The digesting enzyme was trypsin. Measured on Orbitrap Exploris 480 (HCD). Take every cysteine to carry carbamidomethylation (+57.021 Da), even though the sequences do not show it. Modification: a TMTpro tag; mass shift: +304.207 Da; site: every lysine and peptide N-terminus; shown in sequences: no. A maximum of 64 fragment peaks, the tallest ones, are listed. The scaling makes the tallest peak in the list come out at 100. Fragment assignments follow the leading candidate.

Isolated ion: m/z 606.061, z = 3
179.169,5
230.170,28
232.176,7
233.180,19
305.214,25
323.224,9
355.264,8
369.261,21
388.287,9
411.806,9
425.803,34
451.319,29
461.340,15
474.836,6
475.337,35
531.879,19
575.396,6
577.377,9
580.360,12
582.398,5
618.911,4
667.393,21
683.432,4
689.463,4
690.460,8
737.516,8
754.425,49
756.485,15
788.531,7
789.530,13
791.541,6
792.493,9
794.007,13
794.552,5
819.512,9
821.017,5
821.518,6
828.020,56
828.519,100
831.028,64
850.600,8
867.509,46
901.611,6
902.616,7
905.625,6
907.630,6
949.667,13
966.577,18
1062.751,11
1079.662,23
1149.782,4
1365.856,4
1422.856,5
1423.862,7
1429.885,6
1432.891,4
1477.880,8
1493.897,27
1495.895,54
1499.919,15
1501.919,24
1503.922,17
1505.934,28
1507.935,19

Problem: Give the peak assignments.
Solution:
y1 +K: 451.319
y2 +E: 580.360
y3 +S: 667.393
y4 +S: 754.425
y5 +L: 867.509
y6 +V: 966.577
y7 +L: 1079.662
b1 +K: 737.516
b1^2+: 369.261
b2 +L: 850.600
b2^2+: 425.803
b3 +V: 949.667
b3^2+: 475.337
b4 +L: 1062.751
b4^2+: 531.879
b5 +S: 1149.782
b5^2+: 575.396
b6^2+ +S: 618.911
b7 +E: 1365.856
b7^2+: 683.432
whole tag: 305.214

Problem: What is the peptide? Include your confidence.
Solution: KLVLSSEK
Estimated confidence: 99%

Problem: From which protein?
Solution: Histidine protein methyltransferase 1 homolog (METTL18, O95568), residues 275 to 282 (not unique: other genes encoding it, 1).

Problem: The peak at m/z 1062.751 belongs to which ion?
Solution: That's b4 at m/z 1062.751, in other words the first 4 residues (KLVL), charge 1+.